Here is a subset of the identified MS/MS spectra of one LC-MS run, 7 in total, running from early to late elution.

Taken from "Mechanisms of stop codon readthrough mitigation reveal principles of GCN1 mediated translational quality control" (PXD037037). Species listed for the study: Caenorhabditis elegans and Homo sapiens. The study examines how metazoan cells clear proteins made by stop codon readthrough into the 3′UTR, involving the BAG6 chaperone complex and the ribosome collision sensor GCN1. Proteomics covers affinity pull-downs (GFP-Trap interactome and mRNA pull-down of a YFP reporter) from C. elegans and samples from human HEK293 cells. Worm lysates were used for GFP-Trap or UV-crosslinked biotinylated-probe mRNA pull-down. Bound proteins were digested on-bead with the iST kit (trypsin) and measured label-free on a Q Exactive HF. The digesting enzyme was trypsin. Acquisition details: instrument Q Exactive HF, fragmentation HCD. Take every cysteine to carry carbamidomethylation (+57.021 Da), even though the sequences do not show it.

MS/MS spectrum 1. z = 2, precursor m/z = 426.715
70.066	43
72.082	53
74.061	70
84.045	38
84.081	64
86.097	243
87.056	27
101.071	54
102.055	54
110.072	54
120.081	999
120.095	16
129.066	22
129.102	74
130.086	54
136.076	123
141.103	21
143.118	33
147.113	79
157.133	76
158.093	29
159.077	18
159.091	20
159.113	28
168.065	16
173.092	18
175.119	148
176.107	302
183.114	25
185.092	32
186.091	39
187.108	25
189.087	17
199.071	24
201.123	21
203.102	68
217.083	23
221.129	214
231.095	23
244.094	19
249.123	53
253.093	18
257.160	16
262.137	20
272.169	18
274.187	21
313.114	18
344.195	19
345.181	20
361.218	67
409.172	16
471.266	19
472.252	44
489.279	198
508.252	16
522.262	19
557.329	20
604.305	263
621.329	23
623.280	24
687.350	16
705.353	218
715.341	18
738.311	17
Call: FTDQSVR, 0.99
Modified residues: none | Chemical formula: C36H57N11O13 | Share of listed intensity explained: 59% | Order not fixed by the main ion series: none
Peak assignments: 72.082 -> imm V, 74.061 -> imm T, 84.045 -> imm Q-NH3, 101.071 -> imm Q, 120.081 -> imm F, 158.093 -> y1-NH3, 159.113 -> internal SV-CO, 175.119 -> y1, 187.108 -> internal SV, 189.087 -> internal TD-CO, 199.071 -> internal TD-H2O, 217.083 -> internal TD, 221.129 -> a2, 244.094 -> internal DQ, 249.123 -> b2, 257.160 -> y2-NH3, 274.187 -> y2, 344.195 -> y3-NH3, 361.218 -> y3, 471.266 -> y4-H2O, 472.252 -> y4-NH3, 489.279 -> y4, 604.305 -> y5, 705.353 -> y6

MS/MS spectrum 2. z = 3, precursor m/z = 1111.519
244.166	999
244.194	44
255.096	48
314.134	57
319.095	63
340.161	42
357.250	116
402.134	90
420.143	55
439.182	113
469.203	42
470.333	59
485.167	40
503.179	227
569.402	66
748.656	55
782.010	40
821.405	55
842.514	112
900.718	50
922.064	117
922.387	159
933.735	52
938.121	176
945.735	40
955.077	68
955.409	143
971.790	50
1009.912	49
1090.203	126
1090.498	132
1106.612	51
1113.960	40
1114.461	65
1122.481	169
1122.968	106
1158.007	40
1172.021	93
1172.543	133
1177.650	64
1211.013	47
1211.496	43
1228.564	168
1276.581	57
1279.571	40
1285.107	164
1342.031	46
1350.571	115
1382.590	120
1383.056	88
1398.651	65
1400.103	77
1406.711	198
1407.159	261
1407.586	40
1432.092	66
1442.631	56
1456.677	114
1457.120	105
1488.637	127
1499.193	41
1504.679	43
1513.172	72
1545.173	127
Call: (ac)-M(ox)ETTPQNEHNEHQQQQHAGHVEDVLLPK, 0.90
Modified residues: acetylation on the N-terminus and oxidation on M1 | Chemical formula: C139H214N44O50S | Share of listed intensity explained: 45% | Order not fixed by the main ion series: M1-E2, T4-Q16, G19-H20, V21-D23, P27-K28
Peak assignments: 244.166 -> y2, 255.096 -> b2-CH4SO, 319.095 -> b2, 340.161 -> internal PQN, 357.250 -> y3, 402.134 -> b3-H2O, 420.143 -> b3, 469.203 -> internal PQNE, 470.333 -> y4, 503.179 -> b4-H2O, 569.402 -> y5, 1009.912 -> b16 2+, 1106.612 -> y10, 1113.960 -> b18 2+, 1114.461 -> b18 2+ isotope, 1177.650 -> y11, 1211.013 -> b20 2+, 1228.564 -> y21-NH3 2+, 1285.107 -> y22-H2O 2+, 1382.590 -> b23 2+, 1432.092 -> b24 2+, 1488.637 -> b25 2+, 1499.193 -> y26-NH3 2+, 1545.173 -> b26 2+

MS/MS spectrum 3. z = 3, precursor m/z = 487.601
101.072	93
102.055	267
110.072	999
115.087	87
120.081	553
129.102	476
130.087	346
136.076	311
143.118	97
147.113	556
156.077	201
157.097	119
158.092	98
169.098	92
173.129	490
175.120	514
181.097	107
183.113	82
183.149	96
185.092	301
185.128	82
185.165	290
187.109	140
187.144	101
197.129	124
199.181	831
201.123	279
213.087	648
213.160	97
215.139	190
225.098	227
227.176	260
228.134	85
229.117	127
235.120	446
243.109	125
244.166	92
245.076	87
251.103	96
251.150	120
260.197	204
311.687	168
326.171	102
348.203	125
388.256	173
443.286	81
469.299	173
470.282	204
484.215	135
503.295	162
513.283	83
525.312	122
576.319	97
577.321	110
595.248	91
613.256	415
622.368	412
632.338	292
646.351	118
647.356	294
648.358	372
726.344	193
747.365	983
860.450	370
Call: HSSTAELLPHLQK, 0.98
Modified residues: none | Chemical formula: C64H105N19O20 | Share of listed intensity explained: 30% | Order not fixed by the main ion series: H1-S2, S3-A5, L11-Q12
Peak assignments: 101.072 -> imm Q, 102.055 -> imm E, 110.072 -> imm H, 129.102 -> y1-H2O, 130.087 -> y1-NH3, 147.113 -> y1, 225.098 -> b2, 311.687 -> y5 2+, 348.203 -> internal LPH, 388.256 -> y3, 484.215 -> b5, 525.312 -> y4, 595.248 -> b6-H2O, 613.256 -> b6, 622.368 -> y5, 726.344 -> b7

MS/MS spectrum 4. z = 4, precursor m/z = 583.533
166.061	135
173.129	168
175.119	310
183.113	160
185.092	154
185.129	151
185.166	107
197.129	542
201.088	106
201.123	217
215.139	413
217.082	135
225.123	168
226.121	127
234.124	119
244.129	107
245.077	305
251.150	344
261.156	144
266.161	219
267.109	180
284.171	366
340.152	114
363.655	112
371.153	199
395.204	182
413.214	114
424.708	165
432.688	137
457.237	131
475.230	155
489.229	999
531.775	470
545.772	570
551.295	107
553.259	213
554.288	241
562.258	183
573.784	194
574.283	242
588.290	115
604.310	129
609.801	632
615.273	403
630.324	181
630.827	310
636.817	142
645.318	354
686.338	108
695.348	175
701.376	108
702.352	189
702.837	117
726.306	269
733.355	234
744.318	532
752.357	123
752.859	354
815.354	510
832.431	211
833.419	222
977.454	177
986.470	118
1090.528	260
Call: IHEAHLM(ox)EIQANLAESDEHK, 0.99
Modified residues: oxidation on M7 | Chemical formula: C98H155N29O35S | Share of listed intensity explained: 51% | Order not fixed by the main ion series: I1-H2, E3-A4, N12-L13, S16-D17, H19-K20
Peak assignments: 185.129 -> internal LA, 201.088 -> internal EA, 217.082 -> internal ES, 226.121 -> b4 2+, 245.077 -> internal DE, 251.150 -> b2, 266.161 -> y2-H2O, 267.109 -> internal HE, 284.171 -> y2, 363.655 -> y6-H2O 2+, 395.204 -> y3-H2O, 413.214 -> y3, 424.708 -> b7 2+, 489.229 -> b8 2+, 545.772 -> b9 2+, 588.290 -> b5, 609.801 -> b10 2+, 615.273 -> y5, 645.318 -> b11 2+, 701.376 -> b6, 726.306 -> y6-H2O, 733.355 -> y13-H2O 2+, 744.318 -> y6, 815.354 -> y7, 977.454 -> b8, 1090.528 -> b9

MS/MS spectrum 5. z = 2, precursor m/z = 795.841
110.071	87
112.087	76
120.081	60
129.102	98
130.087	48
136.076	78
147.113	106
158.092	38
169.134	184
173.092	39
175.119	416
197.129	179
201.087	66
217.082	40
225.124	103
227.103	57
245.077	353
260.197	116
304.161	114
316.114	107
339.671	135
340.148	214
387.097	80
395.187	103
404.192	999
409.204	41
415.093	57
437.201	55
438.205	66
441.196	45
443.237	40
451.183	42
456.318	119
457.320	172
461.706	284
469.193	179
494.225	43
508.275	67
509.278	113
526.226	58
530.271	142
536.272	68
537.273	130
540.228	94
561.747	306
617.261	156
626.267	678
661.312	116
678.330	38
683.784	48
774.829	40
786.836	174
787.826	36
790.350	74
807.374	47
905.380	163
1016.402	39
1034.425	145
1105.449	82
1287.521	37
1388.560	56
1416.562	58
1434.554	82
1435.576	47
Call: (pyro)-QLDEAEDEMSRER, 0.99
Modified residues: cyclisation to pyroglutamate on the N-terminus | Chemical formula: C62H99N19O28S | Share of listed intensity explained: 73% | Order not fixed by the main ion series: Q1-L2, M9-R11
Peak assignments: 112.087 -> imm R-NH3, 158.092 -> y1-NH3, 173.092 -> internal EA-CO, 175.119 -> y1, 197.129 -> a2, 201.087 -> internal EA, 217.082 -> internal DE-CO, 225.124 -> b2, 245.077 -> internal DE, 304.161 -> y2, 316.114 -> internal DEA, 340.148 -> b3, 395.187 -> y6-H2O 2+, 404.192 -> y6 2+, 441.196 -> a4, 443.237 -> y3-NH3, 451.183 -> b4-H2O, 461.706 -> y7 2+, 469.193 -> b4, 526.226 -> y8 2+, 530.271 -> y4-NH3, 540.228 -> b5, 561.747 -> y9 2+, 617.261 -> y10-H2O 2+, 626.267 -> y10 2+, 661.312 -> y5-NH3, 678.330 -> y5, 683.784 -> y11 2+, 786.836 -> p-H2O 2+, 790.350 -> y6-NH3, 807.374 -> y6, 905.380 -> y7-NH3, 1034.425 -> y8-NH3, 1105.449 -> y9-NH3, 1287.521 -> b11, 1388.560 -> a12, 1416.562 -> b12

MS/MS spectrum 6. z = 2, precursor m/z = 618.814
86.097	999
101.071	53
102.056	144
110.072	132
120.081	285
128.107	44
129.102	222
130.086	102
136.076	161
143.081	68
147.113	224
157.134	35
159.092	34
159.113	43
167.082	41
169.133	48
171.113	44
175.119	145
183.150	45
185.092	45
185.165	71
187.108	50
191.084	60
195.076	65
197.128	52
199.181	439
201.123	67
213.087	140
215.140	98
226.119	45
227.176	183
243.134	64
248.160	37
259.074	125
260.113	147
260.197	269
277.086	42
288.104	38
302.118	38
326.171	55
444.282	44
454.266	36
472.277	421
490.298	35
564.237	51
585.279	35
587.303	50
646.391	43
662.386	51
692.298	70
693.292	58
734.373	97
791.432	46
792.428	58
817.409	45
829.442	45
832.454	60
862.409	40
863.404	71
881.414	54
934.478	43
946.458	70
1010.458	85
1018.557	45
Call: ILEM(ox)FDPDLK, 0.99
Modified residues: oxidation on M4 | Chemical formula: C56H89N11O18S | Share of listed intensity explained: 66% | Order not fixed by the main ion series: none
Peak assignments: 86.097 -> imm L/I, 102.056 -> imm E, 120.081 -> imm F, 129.102 -> y1-H2O, 130.086 -> y1-NH3, 147.113 -> y1, 185.092 -> internal DP-CO, 199.181 -> a2, 213.087 -> internal DP, 215.140 -> internal LE-CO, 227.176 -> b2, 243.134 -> internal LE, 259.074 -> internal EM(ox)-H2O, 260.197 -> y2, 277.086 -> internal EM(ox), 326.171 -> internal PDL, 454.266 -> y4-H2O, 472.277 -> y4, 587.303 -> y5, 734.373 -> y6, 817.409 -> y7-CH4SO, 862.409 -> b7, 863.404 -> y7-H2O, 881.414 -> y7, 946.458 -> y8-CH4SO, 1010.458 -> y8
Probable second peptide in the scan: RYEDQIGVVETAITTR/3 at m/z 617.66, with 175.119 -> y1, 490.298 -> y4, 662.386 -> y6, 692.298 -> b5, 791.432 -> y7

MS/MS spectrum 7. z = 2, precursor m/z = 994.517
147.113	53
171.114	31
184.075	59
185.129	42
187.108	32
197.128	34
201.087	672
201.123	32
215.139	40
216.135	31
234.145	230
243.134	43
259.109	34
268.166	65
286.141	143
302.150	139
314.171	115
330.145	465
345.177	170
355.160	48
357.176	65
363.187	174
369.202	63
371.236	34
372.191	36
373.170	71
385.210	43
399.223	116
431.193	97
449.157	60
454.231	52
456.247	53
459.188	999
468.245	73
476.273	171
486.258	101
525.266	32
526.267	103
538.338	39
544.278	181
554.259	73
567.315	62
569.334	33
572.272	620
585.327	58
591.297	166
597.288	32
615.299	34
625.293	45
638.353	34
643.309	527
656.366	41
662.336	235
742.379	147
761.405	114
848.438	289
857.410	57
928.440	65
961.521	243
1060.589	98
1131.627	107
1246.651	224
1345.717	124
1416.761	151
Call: (pyro)-QFAEIAVDAVLSVADIESK, 0.99
Modified residues: cyclisation to pyroglutamate on the N-terminus | Chemical formula: C89H142N20O31 | Share of listed intensity explained: 87% | Order not fixed by the main ion series: Q1-F2
Peak assignments: 147.113 -> y1, 171.114 -> internal AV, 185.129 -> internal IA, 187.108 -> internal SV, 201.087 -> internal AE, 201.123 -> internal LS, 215.139 -> internal EI-CO, 216.135 -> y2-H2O, 234.145 -> y2, 243.134 -> internal EI, 259.109 -> b2, 286.141 -> internal AVD, 302.150 -> a3, 314.171 -> internal AEI, 330.145 -> b3, 345.177 -> y3-H2O, 357.176 -> internal AVDA, 363.187 -> y3, 373.170 -> internal SVAD, 385.210 -> internal AEIA, 399.223 -> internal IAVD, 431.193 -> a4, 459.188 -> b4, 476.273 -> y4, 544.278 -> a5, 554.259 -> b5-H2O, 572.272 -> b5, 591.297 -> y5, 625.293 -> b6-H2O, 643.309 -> b6, 662.336 -> y6, 742.379 -> b7, 761.405 -> y7, 848.438 -> y8, 857.410 -> b8, 928.440 -> b9, 961.521 -> y9, 1060.589 -> y10, 1131.627 -> y11, 1246.651 -> y12, 1345.717 -> y13, 1416.761 -> y14